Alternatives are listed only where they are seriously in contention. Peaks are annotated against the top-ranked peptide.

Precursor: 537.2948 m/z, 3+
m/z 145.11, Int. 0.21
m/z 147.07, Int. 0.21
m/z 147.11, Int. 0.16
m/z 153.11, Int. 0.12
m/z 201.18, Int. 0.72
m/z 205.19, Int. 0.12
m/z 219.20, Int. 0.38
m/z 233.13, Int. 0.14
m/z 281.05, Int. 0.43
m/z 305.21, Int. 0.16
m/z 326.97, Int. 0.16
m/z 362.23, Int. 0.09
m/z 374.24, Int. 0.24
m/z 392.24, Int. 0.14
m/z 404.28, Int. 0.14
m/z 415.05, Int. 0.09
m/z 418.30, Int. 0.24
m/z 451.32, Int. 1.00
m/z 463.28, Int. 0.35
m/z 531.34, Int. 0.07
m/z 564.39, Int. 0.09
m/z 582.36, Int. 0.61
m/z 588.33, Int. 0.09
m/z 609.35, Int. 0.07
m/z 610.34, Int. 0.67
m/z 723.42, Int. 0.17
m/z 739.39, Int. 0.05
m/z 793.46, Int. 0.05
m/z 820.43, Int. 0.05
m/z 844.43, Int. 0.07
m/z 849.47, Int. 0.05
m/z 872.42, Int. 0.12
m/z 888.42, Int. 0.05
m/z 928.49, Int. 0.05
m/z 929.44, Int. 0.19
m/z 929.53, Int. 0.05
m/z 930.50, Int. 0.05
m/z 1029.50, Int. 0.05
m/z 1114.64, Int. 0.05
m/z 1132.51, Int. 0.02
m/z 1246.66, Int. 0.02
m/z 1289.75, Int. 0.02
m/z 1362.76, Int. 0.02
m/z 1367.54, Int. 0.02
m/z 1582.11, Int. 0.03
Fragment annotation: 305.21 [cleaved tag], 392.24 [b1], 451.32 [y1], 463.28 [b2], 582.36 [y2], 610.34 [b3], 723.42 [b4], 844.43 [a5], 872.42 [b5], 929.44 [b6]
Hits:
1. (itraq8)-SAFLC(mmts)GVMK(itraq8) | 0.99
Formula: C57[13C]14H120N16[15N]2O17S3
Explained intensity: 44%
Bond coverage: 8 of 8
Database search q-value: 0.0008
Order not shown by the fragments: none

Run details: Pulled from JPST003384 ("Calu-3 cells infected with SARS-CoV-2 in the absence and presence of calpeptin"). Sample origin: Homo sapiens. The enzyme used for digestion was trypsin. Mass spectrometer: TripleTOF 5600.